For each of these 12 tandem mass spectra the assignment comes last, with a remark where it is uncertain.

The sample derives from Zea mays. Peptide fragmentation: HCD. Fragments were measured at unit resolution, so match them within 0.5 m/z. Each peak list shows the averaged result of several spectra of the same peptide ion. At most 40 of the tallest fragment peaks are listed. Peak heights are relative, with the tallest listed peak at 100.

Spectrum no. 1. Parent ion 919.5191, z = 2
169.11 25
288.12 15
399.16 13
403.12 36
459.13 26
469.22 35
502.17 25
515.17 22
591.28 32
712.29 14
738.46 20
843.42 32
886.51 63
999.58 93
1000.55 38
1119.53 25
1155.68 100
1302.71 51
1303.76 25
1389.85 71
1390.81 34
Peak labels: 886.51 = y8, 999.58 = y9, 1155.68 = y11, 1302.71 = y12, 1389.85 = y13, 288.12 = y3-NH3, 169.11 = b2-H2O, 712.29 = a7, 1000.55 = y9+i, 1303.76 = y12+i, 1390.81 = y13+i
Hits: {"ADVYSFGVLLLELLTGK": "fairly confident, 90%"}

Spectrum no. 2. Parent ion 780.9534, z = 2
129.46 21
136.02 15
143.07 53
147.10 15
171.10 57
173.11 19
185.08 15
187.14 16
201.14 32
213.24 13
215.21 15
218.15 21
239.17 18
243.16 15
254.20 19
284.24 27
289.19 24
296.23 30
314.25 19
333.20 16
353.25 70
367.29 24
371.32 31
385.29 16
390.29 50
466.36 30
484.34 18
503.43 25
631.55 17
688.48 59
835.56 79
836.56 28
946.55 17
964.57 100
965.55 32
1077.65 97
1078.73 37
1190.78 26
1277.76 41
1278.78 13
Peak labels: 147.10 = y1, 218.15 = y2, 289.19 = y3, 390.29 = y4, 503.43 = y5, 631.55 = y6, 688.48 = y7, 835.56 = y8, 964.57 = y9, 1077.65 = y10, 1190.78 = y11, 1277.76 = y12, 171.10 = b2, 284.24 = b3, 371.32 = b4, 484.34 = b5, 201.14 = y2-NH3, 946.55 = y9-H2O, 353.25 = b4-H2O, 466.36 = b5-H2O, 143.07 = a2, 836.56 = y8+i, 965.55 = y9+i, 1078.73 = y10+i, 1278.78 = y12+i
Hits: {"AVLSLLEFGQITAAK": "confident, 99%"}

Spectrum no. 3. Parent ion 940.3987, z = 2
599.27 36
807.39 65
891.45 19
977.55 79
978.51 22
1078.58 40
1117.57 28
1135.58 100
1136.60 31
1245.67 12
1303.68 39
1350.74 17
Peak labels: 807.39 = y8, 977.55 = y10, 1078.58 = y11, 1135.58 = y12, 1350.74 = y14, 1117.57 = y12-H2O, 1245.67 = y13-H2O, 599.27 = b6-H2O, 978.51 = y10+i, 1136.60 = y12+i
Hits: {"EGNDNSQGTGLDSEGQSGK": "fairly confident, 90%"}

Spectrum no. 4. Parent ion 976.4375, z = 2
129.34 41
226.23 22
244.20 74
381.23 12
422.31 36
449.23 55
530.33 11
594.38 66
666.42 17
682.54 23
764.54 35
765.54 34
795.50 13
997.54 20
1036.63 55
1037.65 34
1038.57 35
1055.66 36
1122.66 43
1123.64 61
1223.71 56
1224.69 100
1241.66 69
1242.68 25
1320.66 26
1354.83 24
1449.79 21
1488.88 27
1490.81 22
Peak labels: 244.20 = y2, 1055.66 = y9, 1241.66 = y10, 1354.83 = y11, 1490.81 = b12, 129.34 = y1-H2O, 226.23 = y2-H2O, 1038.57 = y9-NH3, 1224.69 = y10-NH3, 449.23 = b4-H2O, 997.54 = a8, 1242.68 = y10+i
Hits: {"DTYSMLWQHNVDMSPK": "fairly confident, 90%"}

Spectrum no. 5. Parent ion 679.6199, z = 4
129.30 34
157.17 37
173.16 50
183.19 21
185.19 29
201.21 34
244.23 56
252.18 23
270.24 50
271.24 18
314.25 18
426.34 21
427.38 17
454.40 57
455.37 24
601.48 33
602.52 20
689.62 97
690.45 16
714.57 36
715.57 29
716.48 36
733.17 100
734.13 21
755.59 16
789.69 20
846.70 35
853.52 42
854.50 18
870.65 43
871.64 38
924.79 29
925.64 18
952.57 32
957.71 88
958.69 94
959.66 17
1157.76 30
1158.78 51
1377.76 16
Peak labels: 716.48 = y6, 853.52 = y7, 952.57 = y8, 1377.76 = y12, 689.62 = y12²⁺, 733.17 = y13²⁺, 789.69 = y14²⁺, 846.70 = y15²⁺, 924.79 = y17²⁺, 185.19 = b2, 314.25 = b3, 755.59 = b7, 157.17 = a2 or y1-H2O, 854.50 = y7+i
Hits: {"ALELSQLLGVNISPTQVVHGHSPYR": "confident, 99%"}

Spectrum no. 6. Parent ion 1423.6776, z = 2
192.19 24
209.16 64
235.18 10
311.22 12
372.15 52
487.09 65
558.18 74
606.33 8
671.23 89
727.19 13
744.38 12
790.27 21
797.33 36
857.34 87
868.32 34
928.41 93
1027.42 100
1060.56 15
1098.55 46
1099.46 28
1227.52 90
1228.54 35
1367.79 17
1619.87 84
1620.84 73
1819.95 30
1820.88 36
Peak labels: 797.33 = y7, 868.32 = y8, 1619.87 = y16, 1819.95 = y18, 209.16 = b2, 372.15 = b3, 487.09 = b4, 558.18 = b5, 671.23 = b6, 857.34 = b8, 928.41 = b9, 1027.42 = b10, 1098.55 = b11, 1227.52 = b12, 1099.46 = b11+i, 1228.54 = b12+i, 1620.84 = y16+i, 1820.88 = y18+i
Hits: {"AHYDALADAVAEPAANVEGLAAEASEYK": "fairly confident, 90%"}

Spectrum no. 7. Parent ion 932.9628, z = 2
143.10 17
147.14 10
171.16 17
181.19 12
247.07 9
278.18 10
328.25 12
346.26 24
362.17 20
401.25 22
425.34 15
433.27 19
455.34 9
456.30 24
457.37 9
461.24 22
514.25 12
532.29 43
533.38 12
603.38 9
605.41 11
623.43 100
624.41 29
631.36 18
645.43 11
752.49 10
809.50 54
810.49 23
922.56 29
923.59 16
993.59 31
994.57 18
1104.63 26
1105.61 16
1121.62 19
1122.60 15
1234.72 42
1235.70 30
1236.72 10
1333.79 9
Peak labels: 147.14 = y1, 278.18 = y2, 425.34 = y3, 623.43 = y5, 752.49 = y6, 809.50 = y7, 922.56 = y8, 993.59 = y9, 1121.62 = y10, 1234.72 = y11, 1333.79 = y12, 171.16 = b2, 401.25 = b4, 532.29 = b5, 631.36 = b6, 605.41 = y5-H2O, 1104.63 = y10-NH3, 514.25 = b5-H2O, 143.10 = a2, 603.38 = a6, 533.38 = b5+i, 624.41 = y5+i, 810.49 = y7+i, 923.59 = y8+i, 994.57 = y9+i, 1105.61 = y10-NH3+i, 1122.60 = y10+i, 1235.70 = y11+i
Hits: {"AVDDMVIQALGEPTFMK": "confident, 99%"}

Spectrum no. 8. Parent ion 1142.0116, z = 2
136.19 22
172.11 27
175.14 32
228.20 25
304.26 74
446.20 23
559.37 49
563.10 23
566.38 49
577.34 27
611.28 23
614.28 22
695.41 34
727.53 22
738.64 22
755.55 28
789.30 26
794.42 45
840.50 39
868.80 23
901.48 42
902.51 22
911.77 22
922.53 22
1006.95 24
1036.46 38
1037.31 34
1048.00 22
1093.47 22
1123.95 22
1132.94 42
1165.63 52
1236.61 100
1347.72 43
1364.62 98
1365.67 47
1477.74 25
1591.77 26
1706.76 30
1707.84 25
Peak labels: 175.14 = y1, 304.26 = y2, 566.38 = y4, 695.41 = y5, 794.42 = y6, 922.53 = y7, 1036.46 = y8, 1165.63 = y9, 1236.61 = y10, 1364.62 = y11, 1477.74 = y12, 1591.77 = y13, 1706.76 = y14, 577.34 = b5, 446.20 = b4-H2O, 559.37 = b5-H2O, 789.30 = b7-NH3, 901.48 = b8-H2O, 1132.94 = parent-H2O²⁺, 136.19 = immonium Y, 1365.67 = y11+i, 1707.84 = y14+i
Hits: {"EYGNIDNIQAENQVEFDER": "confident, 99%"}

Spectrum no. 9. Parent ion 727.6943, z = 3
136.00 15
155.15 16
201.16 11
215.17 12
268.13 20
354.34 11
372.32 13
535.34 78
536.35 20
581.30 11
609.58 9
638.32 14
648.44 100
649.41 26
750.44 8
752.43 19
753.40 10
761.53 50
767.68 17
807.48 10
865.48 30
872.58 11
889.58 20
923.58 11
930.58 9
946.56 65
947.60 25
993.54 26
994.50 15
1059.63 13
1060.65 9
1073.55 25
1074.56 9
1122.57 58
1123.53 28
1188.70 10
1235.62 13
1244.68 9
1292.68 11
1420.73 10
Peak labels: 535.34 = y5, 268.13 = y5²⁺, 648.44 = y6, 761.53 = y7, 889.58 = y8, 946.56 = y9, 1059.63 = y10, 1188.70 = y11, 581.30 = b5, 638.32 = b6, 752.43 = b7, 865.48 = b8, 993.54 = b9, 1122.57 = b10, 1235.62 = b11, 1292.68 = b12, 1420.73 = b13, 767.68 = b14²⁺, 215.17 = y2-NH3, 872.58 = y8-NH3, 609.58 = b11-H2O²⁺, 536.35 = y5+i, 649.41 = y6+i, 753.40 = b7+i, 947.60 = y9+i, 994.50 = b9+i, 1060.65 = y10+i, 1123.53 = b10+i
Hits: {"DAWAHGNLQELGQLISESGR": "confident, 99%"}

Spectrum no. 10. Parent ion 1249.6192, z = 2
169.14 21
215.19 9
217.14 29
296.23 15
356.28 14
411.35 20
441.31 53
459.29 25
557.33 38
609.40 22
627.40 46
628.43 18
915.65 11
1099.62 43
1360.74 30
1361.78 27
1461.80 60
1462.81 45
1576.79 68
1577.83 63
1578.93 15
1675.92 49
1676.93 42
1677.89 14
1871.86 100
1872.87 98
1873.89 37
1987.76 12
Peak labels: 557.33 = y4, 1099.62 = y9, 1360.74 = y11, 1461.80 = y12, 1576.79 = y13, 1675.92 = y14, 1871.86 = y16, 441.31 = b5, 627.40 = b7, 609.40 = b7-H2O, 628.43 = b7+i, 1361.78 = y11+i, 1462.81 = y12+i, 1577.83 = y13+i, 1676.93 = y14+i, 1872.87 = y16+i
Hits: {"AGAQIADPVVDTFNGQEVEVWPR": "fairly confident, 90%"}

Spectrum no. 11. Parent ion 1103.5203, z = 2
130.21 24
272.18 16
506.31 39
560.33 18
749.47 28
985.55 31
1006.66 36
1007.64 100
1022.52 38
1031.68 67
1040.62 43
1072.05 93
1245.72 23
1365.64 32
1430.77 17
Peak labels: 749.47 = y7, 130.21 = y1-NH3
Hits: {"DGALIC(cam)FHDVTLDDTTDVAK": "tentative, 60%", "another sequence or form": "tentative, 40%"}

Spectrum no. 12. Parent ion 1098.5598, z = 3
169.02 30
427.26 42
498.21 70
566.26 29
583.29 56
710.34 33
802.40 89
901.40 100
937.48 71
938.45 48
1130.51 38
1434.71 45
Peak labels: 802.40 = y7, 901.40 = y8, 1434.71 = y27²⁺, 427.26 = b5, 498.21 = b6, 937.48 = b10, 938.45 = b10+i
Hits: {"AGPSNAVQVIGLN(deam)NVPLAGDEFEVVDNLDVAR": "doubtful, 25%", "AGPSNAVQVIGLNN(deam)VPLAGDEFEVVDNLDVAR": "doubtful, 20%", "AGPSNAVQ(deam)VIGLNNVPLAGDEFEVVDNLDVAR": "doubtful, 15%", "another sequence or form": "tentative, 40%"}
Localization is not certain.